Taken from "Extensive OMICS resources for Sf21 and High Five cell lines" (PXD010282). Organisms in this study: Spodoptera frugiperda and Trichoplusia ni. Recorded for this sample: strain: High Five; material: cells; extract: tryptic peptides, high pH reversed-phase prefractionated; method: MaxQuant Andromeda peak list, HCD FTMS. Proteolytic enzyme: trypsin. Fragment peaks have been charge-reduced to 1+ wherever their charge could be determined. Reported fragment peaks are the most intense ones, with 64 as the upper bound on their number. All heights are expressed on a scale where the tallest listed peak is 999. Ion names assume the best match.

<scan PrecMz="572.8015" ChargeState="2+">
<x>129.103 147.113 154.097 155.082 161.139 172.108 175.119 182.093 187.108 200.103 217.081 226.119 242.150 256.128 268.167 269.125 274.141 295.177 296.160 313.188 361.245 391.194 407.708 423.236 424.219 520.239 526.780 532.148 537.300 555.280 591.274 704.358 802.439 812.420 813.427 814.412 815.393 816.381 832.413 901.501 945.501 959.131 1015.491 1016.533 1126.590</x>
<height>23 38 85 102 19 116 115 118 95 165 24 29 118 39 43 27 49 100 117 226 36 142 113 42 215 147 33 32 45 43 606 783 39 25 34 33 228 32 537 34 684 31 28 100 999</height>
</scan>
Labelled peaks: 175.12 = y1 +R | 391.19 = y3 +SE | 520.24 = y4 +E | 591.27 = y5 +A | 704.36 = y6 +L | 832.41 = y7 +Q | 945.50 = y8 +L | 1016.53 = y9 +A | 200.10 = b2 +QA | 313.19 = b3 +L | 814.41 = y7-18 | 815.39 = y7-17 | 407.71 = y7-18^2 | 182.09 = b2-18 | 295.18 = b3-18 | 296.16 = b3-17 | 423.24 = b4-18 | 424.22 = b4-17 | 537.30 = b5-17 | 172.11 = a2 | 217.08 = int. ES | 242.15 = int. LQ
What it could be: {"QALQLAESER": 0.99}
Modified residues: none
Formula: C47H81N15O18
Calculated monoisotopic mass: 1143.5884 Da
Precursor error: +0.0 ppm
Cleavages seen: 8 of 9
Source protein: Arginine-hydroxylase NDUFAF5, mitochondrial (LOC113498678, A0A7E5W249)
Species: Trichoplusia ni
Residues the ladder does not order: S8-E9